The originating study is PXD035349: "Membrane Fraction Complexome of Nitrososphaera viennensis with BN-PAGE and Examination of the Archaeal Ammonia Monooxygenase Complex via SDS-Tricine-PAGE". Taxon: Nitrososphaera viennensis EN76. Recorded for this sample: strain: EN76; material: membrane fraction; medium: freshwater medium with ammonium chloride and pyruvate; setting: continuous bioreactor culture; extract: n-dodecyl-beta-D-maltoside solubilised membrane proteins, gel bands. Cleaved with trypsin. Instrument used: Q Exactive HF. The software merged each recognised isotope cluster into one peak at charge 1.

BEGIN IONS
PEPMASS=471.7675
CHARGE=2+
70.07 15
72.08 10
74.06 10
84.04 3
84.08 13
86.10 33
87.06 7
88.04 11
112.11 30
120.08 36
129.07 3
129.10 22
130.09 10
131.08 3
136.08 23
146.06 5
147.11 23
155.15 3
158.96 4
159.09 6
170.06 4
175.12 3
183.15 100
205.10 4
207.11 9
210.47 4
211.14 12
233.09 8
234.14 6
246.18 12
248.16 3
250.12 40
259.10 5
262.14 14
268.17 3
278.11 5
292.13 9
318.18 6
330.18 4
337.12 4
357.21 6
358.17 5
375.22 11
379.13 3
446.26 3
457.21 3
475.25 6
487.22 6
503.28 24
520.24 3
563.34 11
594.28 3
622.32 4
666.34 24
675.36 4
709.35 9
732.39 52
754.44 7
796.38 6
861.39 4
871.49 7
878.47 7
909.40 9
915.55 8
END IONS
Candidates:
1. (+26)-ALGSNVEVK: 50%
Fragment ions: 183.15 (a(2)), 732.39 (y(7)), 86.10 (immonium L/I), 147.11 (y(1)), 129.10 (y(1)-H2O), 70.07 (a(1)), 84.08 (immonium K-NH3), 211.14 (b(2)), 246.18 (y(2)), 375.22 (y(3)), 130.09 (y(1)-NH3), 72.08 (immonium V), 87.06 (immonium N), 357.21 (y(3)-H2O), 358.17 (internal-GSNV), 259.10 (internal-GSN), 675.36 (y(6)), 268.17 (b(3)), 84.04 (immonium E-H2O)